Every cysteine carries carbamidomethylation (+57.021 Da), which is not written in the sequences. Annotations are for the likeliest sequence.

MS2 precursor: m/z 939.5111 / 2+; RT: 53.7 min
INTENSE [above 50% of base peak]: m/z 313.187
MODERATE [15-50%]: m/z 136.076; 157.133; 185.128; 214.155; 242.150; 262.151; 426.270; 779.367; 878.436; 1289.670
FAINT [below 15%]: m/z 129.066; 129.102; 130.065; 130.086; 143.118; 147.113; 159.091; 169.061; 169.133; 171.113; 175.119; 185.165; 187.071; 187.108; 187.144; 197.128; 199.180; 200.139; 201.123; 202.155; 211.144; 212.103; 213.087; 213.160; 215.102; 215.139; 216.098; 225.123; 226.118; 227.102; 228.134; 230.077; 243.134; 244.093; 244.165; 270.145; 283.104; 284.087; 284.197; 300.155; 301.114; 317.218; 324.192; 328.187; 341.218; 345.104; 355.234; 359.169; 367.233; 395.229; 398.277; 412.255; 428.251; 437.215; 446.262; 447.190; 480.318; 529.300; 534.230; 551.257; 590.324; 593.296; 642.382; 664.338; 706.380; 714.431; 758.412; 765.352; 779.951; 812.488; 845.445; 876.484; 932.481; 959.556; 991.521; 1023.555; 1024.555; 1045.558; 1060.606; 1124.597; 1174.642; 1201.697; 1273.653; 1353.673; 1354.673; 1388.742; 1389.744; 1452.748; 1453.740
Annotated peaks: y1 +K = 147.113; y3 +GL = 317.218; y4 +E = 446.262; y5 +M[Oxidation] = 593.296; y6 +L = 706.380; y8 +GL = 876.484; y9 +F = 1023.555; y10 +T = 1124.597; y12 +DN = 1353.673; y13 +V = 1452.748; b2 +AL = 185.128; b3 +Q = 313.187; b4 +L = 426.270; y1-18 = 129.102; y1-17 = 130.086; y4-18 = 428.251; y5-64 = 529.300; y6-64 = 642.382; y8-64 = 812.488; y9-64 = 959.556; y10-64 = 1060.606; y11-64 = 1174.642; y12-64 = 1289.670; y13-64 = 1388.742; a2 = 157.133; a4 = 398.277; int. GLL = 284.197; int. EGL = 300.155; int. LVD = 328.187; int. QLV = 341.218; int. LQL = 355.234; int. LM[Oxidation]EG = 447.190; y9+i = 1024.555; y12+i = 1354.673; y13-64+i = 1389.744; y13+i = 1453.740
Shortlist: {"ALQLVDNTFGLLM[Oxidation]EGLK": "high"}
Modified residues: oxidation on M13
Intensity explained: 48%
Cleavages seen: 12 of 16
Residues whose order the peaks leave open: A1-L2, D6-N7, G10-L11, G15-L16

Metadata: The digestion used trypsin. Spectra from Q Exactive, fragmentation method HCD.